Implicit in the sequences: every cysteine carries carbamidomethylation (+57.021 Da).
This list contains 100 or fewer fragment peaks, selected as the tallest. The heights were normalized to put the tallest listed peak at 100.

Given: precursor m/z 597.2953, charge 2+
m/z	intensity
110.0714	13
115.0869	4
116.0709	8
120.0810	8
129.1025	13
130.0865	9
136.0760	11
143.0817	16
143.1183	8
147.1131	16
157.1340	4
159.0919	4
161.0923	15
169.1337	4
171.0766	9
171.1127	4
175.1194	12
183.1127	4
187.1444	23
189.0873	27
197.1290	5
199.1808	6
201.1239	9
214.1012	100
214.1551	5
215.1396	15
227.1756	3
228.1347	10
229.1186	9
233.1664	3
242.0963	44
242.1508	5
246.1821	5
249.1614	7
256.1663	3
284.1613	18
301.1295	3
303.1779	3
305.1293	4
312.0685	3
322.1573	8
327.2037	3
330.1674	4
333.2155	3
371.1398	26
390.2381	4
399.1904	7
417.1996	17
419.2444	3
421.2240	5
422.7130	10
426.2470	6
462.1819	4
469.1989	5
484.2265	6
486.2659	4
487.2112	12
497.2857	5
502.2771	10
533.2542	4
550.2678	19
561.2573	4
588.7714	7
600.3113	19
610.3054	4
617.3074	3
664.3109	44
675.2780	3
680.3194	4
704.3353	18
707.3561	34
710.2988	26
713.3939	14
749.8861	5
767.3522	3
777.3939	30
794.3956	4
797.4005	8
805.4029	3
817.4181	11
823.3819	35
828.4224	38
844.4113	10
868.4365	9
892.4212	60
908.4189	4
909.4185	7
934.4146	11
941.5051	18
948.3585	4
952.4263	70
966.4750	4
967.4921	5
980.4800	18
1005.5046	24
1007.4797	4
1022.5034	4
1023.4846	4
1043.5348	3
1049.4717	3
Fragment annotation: 175.1194 y1, 421.2240 y3, 550.2678 y4, 664.3109 y5, 777.3939 y6, 892.4212 y7, 1005.5046 y8, 189.0873 b2, 417.1996 b4, 486.2659 y4-CH4SO, 600.3113 y5-CH4SO, 713.3939 y6-CH4SO, 828.4224 y7-CH4SO, 941.5051 y8-CH4SO, 171.0766 b2-H2O, 284.1613 b3-H2O, 399.1904 b4-H2O, 161.0923 a2, 330.1674 internal TLD
Ranked matches:
1. STLDINEM(ox)VR (0.98)
Elemental formula: C48H84N14O19S
Calculated mass: 1192.5758 Da
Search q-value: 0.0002
Protein: Cytospin-A (SPECC1L, Q69YQ0)
Protein positions: 1086-1095
Protein's organism: Homo sapiens
Observed mass: 1192.576 Da
Residues the ladder does not order: S1-T2, M8-V9

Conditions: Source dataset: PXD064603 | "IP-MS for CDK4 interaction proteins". The sample was taken from Homo sapiens. Experimental condition: strain: HEK-293T; material: cells; genotype: Flag empty vector; treatment: anti-Flag immunoprecipitation; time: 48 h after transfection; extract: Flag M2-agarose pull-down, SDS-PAGE. The digest was prepared with trypsin. How were the spectra acquired? On Orbitrap Fusion Lumos, using HCD.